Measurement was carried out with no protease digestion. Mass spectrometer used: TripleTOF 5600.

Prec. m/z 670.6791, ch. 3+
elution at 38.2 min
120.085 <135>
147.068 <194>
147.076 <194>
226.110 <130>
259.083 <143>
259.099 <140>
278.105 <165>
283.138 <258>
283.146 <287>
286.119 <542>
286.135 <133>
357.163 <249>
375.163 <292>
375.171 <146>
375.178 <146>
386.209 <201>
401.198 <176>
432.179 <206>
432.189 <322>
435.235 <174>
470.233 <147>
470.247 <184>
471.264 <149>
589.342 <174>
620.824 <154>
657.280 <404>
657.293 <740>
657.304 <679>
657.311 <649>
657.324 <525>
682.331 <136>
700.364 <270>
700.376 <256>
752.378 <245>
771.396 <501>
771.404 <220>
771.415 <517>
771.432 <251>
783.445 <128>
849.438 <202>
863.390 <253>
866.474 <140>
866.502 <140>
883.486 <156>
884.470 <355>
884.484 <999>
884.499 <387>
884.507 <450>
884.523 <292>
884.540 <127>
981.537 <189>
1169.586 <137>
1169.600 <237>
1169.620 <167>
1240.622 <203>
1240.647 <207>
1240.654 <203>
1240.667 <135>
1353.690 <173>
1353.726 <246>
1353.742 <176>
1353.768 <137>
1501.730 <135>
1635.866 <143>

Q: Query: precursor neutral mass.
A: 2009.015 Da, found by subtracting 1.00728 from the m/z and multiplying the difference by 3.

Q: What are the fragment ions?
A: [(147.076, "y1 +Q"), (375.171, "y3 +PM"), (432.189, "y4 +G"), (657.304, "y6 +PQ"), (700.364, "b6"), (771.404, "b7 +A"), (884.484, "b8 +L"), (981.537, "b9 +P"), (1169.600, "b11 +MG"), (1240.647, "b12 +A"), (1353.726, "b13 +L"), (1635.866, "b16 +PQG"), (357.163, "y3-H2O"), (866.474, "b8-H2O"), (283.138, "int(PQG)"), (286.119, "int(PMG)"), (470.247, "int(PMGAL)"), (471.264, "int(PLLM(ox))")]

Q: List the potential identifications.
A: TPLLM(ox)QALPMGALPQGPMQ, 99%

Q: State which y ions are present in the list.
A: y1, y3, y4 and y6.

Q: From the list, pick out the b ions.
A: b6, b7, b8, b9, b11, b12, b13 and b16.

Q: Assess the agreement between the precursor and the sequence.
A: Compared with the calculated m/z (670.6789), the error amounts to +0.3 ppm.

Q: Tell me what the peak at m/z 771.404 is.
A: m/z 771.404 is identified as b7, representing the first 7 residues (TPLLMQA), charge 1+.